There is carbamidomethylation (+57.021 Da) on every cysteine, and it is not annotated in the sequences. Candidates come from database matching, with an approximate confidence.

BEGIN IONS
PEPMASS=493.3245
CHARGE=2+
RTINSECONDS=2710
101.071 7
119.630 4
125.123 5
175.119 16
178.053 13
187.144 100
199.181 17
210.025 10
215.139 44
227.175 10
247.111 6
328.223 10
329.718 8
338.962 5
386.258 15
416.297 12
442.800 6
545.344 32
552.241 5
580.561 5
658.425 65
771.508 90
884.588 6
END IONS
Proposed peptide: TLLLELKR (confidence 99%)
PTMs: none
Molecular formula: C45H84N12O12
Calculated mass: 984.6332 Da
Precursor error: +1.3 ppm
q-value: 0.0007
Peptide ends: one end was not made by the enzyme
Residues the ladder does not order: L6-K7
Ions assigned: a_2 187.144, y_6 771.508, y_5 658.425, b_2 215.139, y_4 545.344, internal LL-CO 199.181, y_1 175.119, y_6 2+ 386.258, y_3 416.297, internal LL 227.175, b_3 328.223, y_5 2+ 329.718, y_7 2+ 442.800, y_7 884.588

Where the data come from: The digest was prepared with trypsin. The fragmentation method was HCD, and the measurements were made on Q Exactive.